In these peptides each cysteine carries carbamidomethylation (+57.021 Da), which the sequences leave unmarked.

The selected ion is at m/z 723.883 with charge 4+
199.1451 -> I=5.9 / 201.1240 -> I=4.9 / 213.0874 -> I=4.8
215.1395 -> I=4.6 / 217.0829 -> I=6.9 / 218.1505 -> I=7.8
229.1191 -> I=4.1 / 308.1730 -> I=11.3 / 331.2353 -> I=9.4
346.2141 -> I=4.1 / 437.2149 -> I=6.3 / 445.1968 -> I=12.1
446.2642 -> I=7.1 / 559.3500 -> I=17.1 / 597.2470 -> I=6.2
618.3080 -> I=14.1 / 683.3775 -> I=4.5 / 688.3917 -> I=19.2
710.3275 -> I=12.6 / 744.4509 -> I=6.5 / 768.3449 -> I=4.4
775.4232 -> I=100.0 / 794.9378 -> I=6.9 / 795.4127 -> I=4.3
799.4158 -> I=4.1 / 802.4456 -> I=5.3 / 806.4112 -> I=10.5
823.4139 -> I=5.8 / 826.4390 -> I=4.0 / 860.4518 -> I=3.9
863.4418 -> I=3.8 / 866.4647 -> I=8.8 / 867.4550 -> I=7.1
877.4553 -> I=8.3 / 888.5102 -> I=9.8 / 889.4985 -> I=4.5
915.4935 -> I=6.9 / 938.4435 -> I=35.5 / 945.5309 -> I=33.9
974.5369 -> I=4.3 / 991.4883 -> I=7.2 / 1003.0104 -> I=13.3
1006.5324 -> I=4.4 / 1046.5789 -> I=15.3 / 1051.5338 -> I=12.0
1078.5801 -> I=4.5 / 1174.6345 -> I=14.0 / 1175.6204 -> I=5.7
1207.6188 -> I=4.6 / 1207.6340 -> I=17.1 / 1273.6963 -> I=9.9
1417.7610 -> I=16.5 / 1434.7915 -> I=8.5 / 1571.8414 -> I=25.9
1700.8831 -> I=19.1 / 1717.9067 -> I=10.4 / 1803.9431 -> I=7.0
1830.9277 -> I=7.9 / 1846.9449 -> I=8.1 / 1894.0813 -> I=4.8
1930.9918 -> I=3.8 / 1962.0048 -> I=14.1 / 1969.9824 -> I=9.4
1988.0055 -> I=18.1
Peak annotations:
ion	m/z
y2 +AK	218.1505
y3 +I	331.2353
y4 +D	446.2642
y5 +L	559.3500
y6 +E	688.3917
y7 +S	775.4232
y8 +I	888.5102
y9 +G	945.5309
y10 +T	1046.5789
y11 +E	1175.6204
b3 +VAH	308.1730
b4 +E	437.2149
b5 +C	597.2470
b6 +I	710.3275
b7 +L	823.4139
b8 +D	938.4435
b9 +I	1051.5338
b10 +R	1207.6188
b12 +PL	1417.7610
b13 2+ +K(+43.01)	794.9378
b14 +E	1717.9067
b15 +E	1846.9449
b17 2+ +TG	1003.0104
y2-NH3	201.1240
b13-NH3	1571.8414
b14-NH3	1700.8831
b16-NH3	1930.9918
b17-NH3	1988.0055
int(SE)	217.0829
int(LD)	229.1191
int(SELD)	445.1968
Call: VAHECILDIRPLK(+43.01)EETGISELDIAK [very likely]
Elemental formula: C125H210N34O42S | Calculated mass: 2891.5063 Da | Matched intensity: 67% | Backbone bonds with an ion: 20 of 24

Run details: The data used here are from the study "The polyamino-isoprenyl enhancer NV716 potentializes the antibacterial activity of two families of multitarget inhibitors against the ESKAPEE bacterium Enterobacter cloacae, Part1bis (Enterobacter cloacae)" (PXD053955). Origin (species): Enterobacter cloacae. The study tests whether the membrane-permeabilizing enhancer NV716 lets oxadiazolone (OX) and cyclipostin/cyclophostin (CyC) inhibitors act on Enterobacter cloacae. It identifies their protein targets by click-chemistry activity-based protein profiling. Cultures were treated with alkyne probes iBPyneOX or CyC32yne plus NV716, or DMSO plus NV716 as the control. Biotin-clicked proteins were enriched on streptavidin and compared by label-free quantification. Sample conditions: strain: ATCC 23355; material: cell lysate; extract: streptavidin enrichment of click-labelled proteins. Peptides were produced with trypsin as the protease. Spectra were acquired on Q Exactive Plus. Peaks come from MaxQuant's processed lists, in which most multiply charged fragments are given as 1+.